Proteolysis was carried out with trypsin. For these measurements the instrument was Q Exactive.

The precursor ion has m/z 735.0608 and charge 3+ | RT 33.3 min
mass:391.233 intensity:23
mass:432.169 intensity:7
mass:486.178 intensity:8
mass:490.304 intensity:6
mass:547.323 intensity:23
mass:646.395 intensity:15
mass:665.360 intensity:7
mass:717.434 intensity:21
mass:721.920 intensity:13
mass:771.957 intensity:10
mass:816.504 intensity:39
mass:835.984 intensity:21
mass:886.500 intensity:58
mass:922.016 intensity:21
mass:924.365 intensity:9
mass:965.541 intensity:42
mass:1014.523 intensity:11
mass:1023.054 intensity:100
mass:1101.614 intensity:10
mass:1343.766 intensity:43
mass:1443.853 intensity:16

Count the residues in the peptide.
It has 22 residues.

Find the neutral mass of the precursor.
Applying (m/z − 1.00728) × 3 yields 2202.161 Da.

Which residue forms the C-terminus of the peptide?
Lysine, symbol K.

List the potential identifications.
1. SADSATEVVGEKNVVAVGVFPK, 99%

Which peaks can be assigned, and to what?
391.233 (y3), 432.169 (b5), 490.304 (y4), 547.323 (y5), 646.395 (y6), 717.434 (y7), 721.920 (y14 2+), 816.504 (y8), 835.984 (y16 2+), 886.500 (y17 2+), 922.016 (y18 2+), 965.541 (y19 2+), 1014.523 (y20-NH3 2+), 1023.054 (y20 2+), 1343.766 (y13)

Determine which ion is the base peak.
At m/z 1023.054 the ion is y20 2+, which denotes the last 20 residues (DSATEVVGEKNVVAVGVFPK), charge 2+.

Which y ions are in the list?
y3, y4, y5, y6, y7, y8, y13, y14, y16, y17, y18, y19 and y20.

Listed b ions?
b5.

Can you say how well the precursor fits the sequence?
We calculate m/z 735.0583, so the error is +3.3 ppm.